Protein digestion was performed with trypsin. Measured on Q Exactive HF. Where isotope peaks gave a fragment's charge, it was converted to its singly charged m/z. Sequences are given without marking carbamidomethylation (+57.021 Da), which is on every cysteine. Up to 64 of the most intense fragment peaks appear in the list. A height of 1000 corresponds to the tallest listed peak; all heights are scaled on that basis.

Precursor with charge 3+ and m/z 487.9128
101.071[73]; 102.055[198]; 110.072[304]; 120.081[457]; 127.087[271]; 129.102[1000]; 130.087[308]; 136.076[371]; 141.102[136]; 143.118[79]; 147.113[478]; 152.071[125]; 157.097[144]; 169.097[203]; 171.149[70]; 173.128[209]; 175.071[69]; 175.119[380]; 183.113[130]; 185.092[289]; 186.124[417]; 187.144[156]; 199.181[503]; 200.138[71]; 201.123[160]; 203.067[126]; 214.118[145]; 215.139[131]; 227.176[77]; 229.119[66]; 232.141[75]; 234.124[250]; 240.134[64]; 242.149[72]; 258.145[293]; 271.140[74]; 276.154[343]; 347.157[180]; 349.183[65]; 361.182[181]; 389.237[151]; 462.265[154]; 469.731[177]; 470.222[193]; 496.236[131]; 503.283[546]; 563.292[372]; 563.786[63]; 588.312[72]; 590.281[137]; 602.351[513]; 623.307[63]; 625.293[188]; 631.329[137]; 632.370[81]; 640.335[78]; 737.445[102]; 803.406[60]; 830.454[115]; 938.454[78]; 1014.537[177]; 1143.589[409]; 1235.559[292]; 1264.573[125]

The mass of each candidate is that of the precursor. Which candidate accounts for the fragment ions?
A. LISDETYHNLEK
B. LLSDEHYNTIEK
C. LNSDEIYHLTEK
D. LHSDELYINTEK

Select A (LISDETYHNLEK). The b and y ions that match come to 8 for A, 5 for B, 2 for C and 2 for D.

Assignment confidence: firm, 99%
Peaks accounted for:
- y1, 147.113
- y2, 276.154
- y3, 389.237
- y4, 503.283
- y5, 640.335
- y6, 803.406
- y10, 1235.559
- b2, 227.176
- y1-H2O, 129.102
- y1-NH3, 130.087
- y2-H2O, 258.145
- y5-NH3, 623.307
- a2, 199.181
- immonium E, 102.055
- immonium H, 110.072
- immonium Y, 136.076